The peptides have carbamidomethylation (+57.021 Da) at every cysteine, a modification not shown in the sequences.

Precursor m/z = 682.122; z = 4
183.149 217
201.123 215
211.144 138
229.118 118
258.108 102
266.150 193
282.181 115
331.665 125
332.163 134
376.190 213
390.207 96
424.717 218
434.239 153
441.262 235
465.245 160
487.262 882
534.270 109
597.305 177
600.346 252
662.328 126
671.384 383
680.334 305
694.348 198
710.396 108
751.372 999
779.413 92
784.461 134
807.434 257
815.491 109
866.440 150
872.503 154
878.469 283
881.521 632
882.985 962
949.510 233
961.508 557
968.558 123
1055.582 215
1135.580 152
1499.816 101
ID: HVEVSQAPLPPAPAYLSSPLALPSQR, probability 99%
Formula: C124H197N33O36 | Calculated mass: 2724.4599 Da | Backbone bonds with an ion: 15 of 25 | Protein match: NF-kappa-B essential modulator (IKBKG, Q9Y6K9) | Position in protein: 360-385 | Organism: Homo sapiens
Ions assigned: y3 +SQR 390.207; y4 +P 487.262; y5 +L 600.346; y6 +A 671.384; y7 +L 784.461; y8 +P 881.521; y8(2+) 441.262; y9 +S 968.558; y10 +S 1055.582; y14 1499.816; y17(2+) +PPA 882.985; b4 465.245; b6 +SQ 680.334; b7 +A 751.372; b7(2+) 376.190; b8(2+) +P 424.717; b9 +L 961.508; b15(2+) 779.413; b5-18 534.270; b6-18 662.328; b6-18(2+) 331.665; b6-17(2+) 332.163; int PL-28 183.149; int LS 201.123; int PL 211.144; int VE 229.118; int PPA 266.150; int APL 282.181; int PPAPA 434.239; int PPAPAY 597.305

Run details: The sample originates from Homo sapiens. Recorded for this sample: strain: HEK293T; material: virus-like particles; genotype: GAG-NEMO (IKBKG) bait. Peptides were generated by digestion with trypsin. The method of fragmentation was HCD.